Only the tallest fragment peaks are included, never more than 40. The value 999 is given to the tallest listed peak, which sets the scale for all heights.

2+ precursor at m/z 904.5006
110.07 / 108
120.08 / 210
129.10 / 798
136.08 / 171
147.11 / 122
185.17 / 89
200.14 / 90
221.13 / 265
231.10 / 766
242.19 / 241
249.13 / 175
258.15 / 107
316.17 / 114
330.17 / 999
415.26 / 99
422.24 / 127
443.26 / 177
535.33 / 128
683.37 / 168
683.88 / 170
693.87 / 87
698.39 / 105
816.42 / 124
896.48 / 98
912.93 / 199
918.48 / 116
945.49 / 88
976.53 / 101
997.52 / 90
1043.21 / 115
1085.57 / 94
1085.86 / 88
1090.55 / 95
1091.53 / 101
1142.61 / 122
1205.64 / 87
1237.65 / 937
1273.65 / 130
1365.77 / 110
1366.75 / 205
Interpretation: TEVIKPEEALYLFQK
Confidence: 0.99
Elemental formula: C85H134N18O25 | Matched intensity: 68% | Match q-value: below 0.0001 | From protein: Aldolase-type TIM barrel (DEACI_4105, A0A8S0WIE4) | Location: 13-27 | Organism: Acididesulfobacillus acetoxydans | Neutral mass: 1806.987 Da
Labelled peaks: 147.11 -> y1 | 422.24 -> y3 | 535.33 -> y4 | 698.39 -> y5 | 1237.65 -> y10 | 1365.77 -> y11 | 683.37 -> y11^2 | 231.10 -> b2 | 330.17 -> b3 | 443.26 -> b4 | 997.52 -> b9 | 1273.65 -> b11 | 693.87 -> b12^2 | 129.10 -> y1-18 | 258.15 -> y2-17 | 415.26 -> a4 | 242.19 -> internal-IK | 120.08 -> F immonium | 136.08 -> Y immonium

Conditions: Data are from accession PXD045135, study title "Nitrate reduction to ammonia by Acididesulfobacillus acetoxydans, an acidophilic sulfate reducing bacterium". The sample material stems from Acididesulfobacillus acetoxydans. Sample details: strain: DSM 29876; material: cells; medium: anoxic basal medium with glycerol and yeast extract; time: mid-exponential phase; treatment: nitrate as electron acceptor (20 mM nitrate). The protein sample was treated with trypsin for digestion. Instrument: Orbitrap Exploris 480, HCD.